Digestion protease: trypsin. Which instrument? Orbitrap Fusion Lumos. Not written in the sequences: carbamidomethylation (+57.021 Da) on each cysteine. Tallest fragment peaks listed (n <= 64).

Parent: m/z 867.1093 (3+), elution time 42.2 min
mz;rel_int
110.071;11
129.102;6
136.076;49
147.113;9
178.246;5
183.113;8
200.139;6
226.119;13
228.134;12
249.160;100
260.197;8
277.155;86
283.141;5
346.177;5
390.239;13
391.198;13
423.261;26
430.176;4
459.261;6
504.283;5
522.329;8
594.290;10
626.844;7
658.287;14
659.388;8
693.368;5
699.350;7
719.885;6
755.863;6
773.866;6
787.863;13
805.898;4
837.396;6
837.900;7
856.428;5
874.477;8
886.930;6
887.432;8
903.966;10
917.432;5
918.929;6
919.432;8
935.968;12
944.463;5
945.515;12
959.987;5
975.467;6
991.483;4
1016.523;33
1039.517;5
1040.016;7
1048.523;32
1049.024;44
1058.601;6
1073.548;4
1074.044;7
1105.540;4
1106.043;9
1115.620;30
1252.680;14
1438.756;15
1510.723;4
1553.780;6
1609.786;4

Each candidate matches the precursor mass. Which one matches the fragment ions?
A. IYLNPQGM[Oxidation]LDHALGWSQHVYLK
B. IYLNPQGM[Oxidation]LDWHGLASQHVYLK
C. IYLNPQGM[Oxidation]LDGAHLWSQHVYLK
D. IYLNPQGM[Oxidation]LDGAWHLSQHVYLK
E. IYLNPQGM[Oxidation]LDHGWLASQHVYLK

The answer is B.

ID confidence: 99%
Explained peaks: 249.160 [a2], 277.155 [b2], 136.076 [immonium Y], 1049.024 [y18^2+ isotope], 1016.523 [y18-CH4SO^2+], 1048.523 [y18^2+], 1115.620 [y10], 423.261 [y3], 1438.756 [y12], 1252.680 [y11], 658.287 [internal PQGM[Oxidation]LD], 391.198 [internal YLN], 226.119 [internal PQ], 390.239 [b3], 945.515 [y8], 228.134 [internal LN], 935.968 [y16^2+], 110.071 [immonium H], 903.966 [y16-CH4SO^2+], 147.113 [y1], 1106.043 [y19^2+ isotope], 874.477 [y7], 260.197 [y2], 659.388 [y5], 522.329 [y4], 1040.016 [y18-NH3^2+], 1074.044 [y19-CH4SO^2+ isotope], 626.844 [y11^2+], 719.885 [y12^2+], 1058.601 [y9], 200.139 [internal LN-CO], 129.102 [y1-H2O], 1553.780 [y13], 504.283 [b4], 283.141 [internal PQG], 991.483 [y17-NH3^2+], 1105.540 [y19^2+], 1073.548 [y19-CH4SO^2+], 430.176 [internal PQGM[Oxidation]]